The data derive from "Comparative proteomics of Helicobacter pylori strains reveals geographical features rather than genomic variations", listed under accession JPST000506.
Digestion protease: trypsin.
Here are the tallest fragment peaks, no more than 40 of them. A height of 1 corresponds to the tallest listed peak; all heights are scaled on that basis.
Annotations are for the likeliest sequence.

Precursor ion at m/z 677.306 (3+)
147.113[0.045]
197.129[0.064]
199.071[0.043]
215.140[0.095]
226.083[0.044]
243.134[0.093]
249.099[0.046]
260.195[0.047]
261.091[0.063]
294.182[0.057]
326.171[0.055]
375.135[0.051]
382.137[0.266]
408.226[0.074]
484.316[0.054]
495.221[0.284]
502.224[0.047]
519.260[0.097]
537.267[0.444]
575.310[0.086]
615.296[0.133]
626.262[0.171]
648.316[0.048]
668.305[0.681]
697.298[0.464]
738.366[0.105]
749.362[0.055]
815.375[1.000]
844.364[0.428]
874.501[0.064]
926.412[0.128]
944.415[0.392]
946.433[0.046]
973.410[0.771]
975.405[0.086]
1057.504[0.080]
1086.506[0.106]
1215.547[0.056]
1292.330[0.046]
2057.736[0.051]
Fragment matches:
y1	147.113
internal EL-CO	215.140
internal EL	243.134
internal ME	261.091
y2	294.182
internal MEN	375.135
b3	382.137
y3	408.226
b4	495.221
y4-H2O	519.260
y4	537.267
b5	626.262
y5	668.305
b6	697.298
y6	815.375
b7	844.364
y7-H2O	926.412
y7	944.415
b8	973.410
y8	1057.504
b9	1086.506
b10	1215.547
Top candidate: DEHLMAFELEFMENFK - confident, 99%
Modified residues: none
Calculated mass: 2028.8961 Da
Cleavages seen: 13 of 15
Precursor neutral mass: 2028.896 Da